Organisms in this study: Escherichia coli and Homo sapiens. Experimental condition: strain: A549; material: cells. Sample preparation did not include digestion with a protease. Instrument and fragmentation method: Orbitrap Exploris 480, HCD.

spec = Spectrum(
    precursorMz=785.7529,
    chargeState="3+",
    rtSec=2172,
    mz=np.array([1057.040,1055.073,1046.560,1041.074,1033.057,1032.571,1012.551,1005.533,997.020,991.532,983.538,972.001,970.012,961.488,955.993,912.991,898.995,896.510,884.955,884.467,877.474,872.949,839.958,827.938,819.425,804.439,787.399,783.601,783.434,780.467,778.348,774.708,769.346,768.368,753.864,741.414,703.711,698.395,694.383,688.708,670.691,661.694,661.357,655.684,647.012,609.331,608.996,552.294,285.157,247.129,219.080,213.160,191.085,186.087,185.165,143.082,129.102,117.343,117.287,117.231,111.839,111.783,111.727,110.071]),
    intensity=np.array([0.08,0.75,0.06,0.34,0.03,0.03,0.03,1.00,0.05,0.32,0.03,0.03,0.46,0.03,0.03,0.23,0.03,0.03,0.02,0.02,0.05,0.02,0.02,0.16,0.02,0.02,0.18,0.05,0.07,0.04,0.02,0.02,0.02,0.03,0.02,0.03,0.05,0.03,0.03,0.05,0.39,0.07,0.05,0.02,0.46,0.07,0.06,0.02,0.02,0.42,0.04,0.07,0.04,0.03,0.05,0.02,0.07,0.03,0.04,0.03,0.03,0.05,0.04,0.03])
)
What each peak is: y2 +LD = 247.13, y19++ = 1012.55, b2 +SM = 219.08, b12++ = 698.40, b15++ +GSD = 827.94, b16++ +V = 877.47, b17++ +A = 912.99, b18++ +N = 970.01, b19++ +A = 1005.53, b20++ +V = 1055.07, b15-NH3++ = 819.43, b19-NH3++ = 997.02, b20-NH3++ = 1046.56, a2 = 191.09, int. VL-CO = 185.17, int. AN = 186.09, int. VL = 213.16, int. VAN = 285.16
Candidates, best first: {"SMIKKPRPTRAEGSDVANAVLD": "90%"}
Mods: none | Chemical formula: C99H171N31O33S | Mass error: -0.3 ppm | Matched intensity: 53% | Cleavages seen: 9 of 21 | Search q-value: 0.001 | From protein: Pyruvate kinase PKM (PKM, P14618) | Species: Homo sapiens | Neutral mass: 2354.237 Da | Residues the ladder does not order: S1-M2, K4-E12, G13-D15, L21-D22